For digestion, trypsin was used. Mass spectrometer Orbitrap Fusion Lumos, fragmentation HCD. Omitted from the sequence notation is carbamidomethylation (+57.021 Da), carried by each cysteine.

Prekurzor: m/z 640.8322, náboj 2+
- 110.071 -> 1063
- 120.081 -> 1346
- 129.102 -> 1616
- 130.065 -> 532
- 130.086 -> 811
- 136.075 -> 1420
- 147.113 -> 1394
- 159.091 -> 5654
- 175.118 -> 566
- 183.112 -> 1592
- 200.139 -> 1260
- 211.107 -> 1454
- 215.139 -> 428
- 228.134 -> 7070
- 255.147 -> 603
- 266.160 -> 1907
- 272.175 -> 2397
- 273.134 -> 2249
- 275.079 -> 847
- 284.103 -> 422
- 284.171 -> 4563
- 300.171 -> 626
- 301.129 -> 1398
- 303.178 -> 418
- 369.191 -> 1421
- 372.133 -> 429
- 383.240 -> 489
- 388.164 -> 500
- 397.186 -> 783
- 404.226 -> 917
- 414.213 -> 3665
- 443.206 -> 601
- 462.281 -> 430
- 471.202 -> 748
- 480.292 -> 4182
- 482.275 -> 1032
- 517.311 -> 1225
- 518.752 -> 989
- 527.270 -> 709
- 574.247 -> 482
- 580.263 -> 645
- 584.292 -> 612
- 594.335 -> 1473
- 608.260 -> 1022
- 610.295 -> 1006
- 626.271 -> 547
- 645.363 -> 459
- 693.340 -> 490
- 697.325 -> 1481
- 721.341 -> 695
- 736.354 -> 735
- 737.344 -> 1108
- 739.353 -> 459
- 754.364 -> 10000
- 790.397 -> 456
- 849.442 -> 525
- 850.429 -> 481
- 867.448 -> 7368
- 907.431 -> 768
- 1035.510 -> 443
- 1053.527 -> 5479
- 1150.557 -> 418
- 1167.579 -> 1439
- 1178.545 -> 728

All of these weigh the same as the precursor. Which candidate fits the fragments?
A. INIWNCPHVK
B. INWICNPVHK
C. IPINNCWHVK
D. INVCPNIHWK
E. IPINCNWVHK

(B)
b and y ions matched to peaks: 9 for A, 13 for B, 4 for C, 6 for D and 5 for E.

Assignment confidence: 99%
Peak identities: {"110.07": "immonium H", "129.10": "y1-H2O", "130.09": "y1-NH3", "147.11": "y1", "159.09": "immonium W", "200.14": "a2", "211.11": "b2-NH3", "228.13": "b2", "266.16": "y2-H2O", "272.18": "int WI-CO", "273.13": "int NW-CO", "275.08": "int CN", "284.17": "y2", "300.17": "int WI", "301.13": "int NW", "372.13": "int CNP", "383.24": "y3", "388.16": "int ICN", "397.19": "b3-NH3", "414.21": "b3", "462.28": "y4-H2O", "471.20": "int CNPV", "480.29": "y4", "518.75": "y8-NH3²⁺", "527.27": "y8²⁺", "574.25": "int NWIC", "584.29": "y9²⁺", "594.34": "y5", "737.34": "y6-NH3", "754.36": "y6", "850.43": "y7-NH3", "867.45": "y7", "1053.53": "y8", "1167.58": "y9"}